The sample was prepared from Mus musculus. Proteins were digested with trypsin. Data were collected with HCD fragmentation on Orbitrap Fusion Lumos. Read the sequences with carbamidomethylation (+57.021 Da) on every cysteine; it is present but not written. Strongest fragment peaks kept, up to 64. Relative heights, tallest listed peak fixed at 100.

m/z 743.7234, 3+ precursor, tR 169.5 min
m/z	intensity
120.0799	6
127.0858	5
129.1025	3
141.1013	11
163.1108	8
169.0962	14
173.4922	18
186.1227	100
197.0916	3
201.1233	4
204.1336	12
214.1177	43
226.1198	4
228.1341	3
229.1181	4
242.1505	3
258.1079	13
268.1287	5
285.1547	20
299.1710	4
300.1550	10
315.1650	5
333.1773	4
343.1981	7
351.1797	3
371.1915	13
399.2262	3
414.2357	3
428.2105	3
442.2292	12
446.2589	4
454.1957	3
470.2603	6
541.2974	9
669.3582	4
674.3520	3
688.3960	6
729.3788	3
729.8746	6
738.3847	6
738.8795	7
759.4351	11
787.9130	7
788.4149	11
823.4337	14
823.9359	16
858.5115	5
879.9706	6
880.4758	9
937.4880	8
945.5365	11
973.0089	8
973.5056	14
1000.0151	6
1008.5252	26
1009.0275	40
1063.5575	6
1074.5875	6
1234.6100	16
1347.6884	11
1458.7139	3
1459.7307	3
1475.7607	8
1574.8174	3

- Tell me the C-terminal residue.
  Lysine, i.e. K.

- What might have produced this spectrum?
  1. NVAADIAVQLCESVANKLEGK [high, 99%]

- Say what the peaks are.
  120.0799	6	?
127.0858	5	?
129.1025	3	y1-18
141.1013	11	?
163.1108	8	?
169.0962	14	?
173.4922	18	?
186.1227	100	a2
197.0916	3	b2-17
201.1233	4	int. DI-28
204.1336	12	y2
214.1177	43	b2
226.1198	4	?
228.1341	3	int. VQ
229.1181	4	int. DI
242.1505	3	int. QL
258.1079	13	int. AAD
268.1287	5	b3-17
285.1547	20	b3
299.1710	4	int. AVQ
300.1550	10	int. ADI
315.1650	5	y3-18
333.1773	4	y3
343.1981	7	?
351.1797	3	?
371.1915	13	int. AADI
399.2262	3	int. DIAV
414.2357	3	?
428.2105	3	?
442.2292	12	?
446.2589	4	y4
454.1957	3	b5-17
470.2603	6	?
541.2974	9	?
669.3582	4	?
674.3520	3	y12(2+)
688.3960	6	y6
729.3788	3	y13-18(2+)
729.8746	6	y13-17(2+)
738.3847	6	y13(2+)
738.8795	7	y13(2+) isotope
759.4351	11	y7
787.9130	7	y14(2+)
788.4149	11	y14(2+) isotope
823.4337	14	y15(2+)
823.9359	16	y15(2+) isotope
858.5115	5	y8
879.9706	6	y16(2+)
880.4758	9	y16(2+) isotope
937.4880	8	y17(2+)
945.5365	11	y9
973.0089	8	y18(2+)
973.5056	14	y18(2+) isotope
1000.0151	6	y19-17(2+)
1008.5252	26	y19(2+)
1009.0275	40	y19(2+) isotope
1063.5575	6	?
1074.5875	6	y10
1234.6100	16	y11
1347.6884	11	y12
1458.7139	3	y13-17
1459.7307	3	?
1475.7607	8	y13
1574.8174	3	y14

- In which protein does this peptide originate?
  Signal recognition particle receptor subunit alpha (Srpra, Q9DBG7), residues 351 to 371.

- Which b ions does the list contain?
  b2 and b3.

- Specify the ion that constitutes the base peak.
  m/z 186.1227 corresponds to a2, i.e. the first 2 residues (NV), charge 1+, minus CO.

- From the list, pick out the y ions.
  y2, y3, y4, y6, y7, y8, y9, y10, y11, y12, y13, y14, y15, y16, y17, y18 and y19.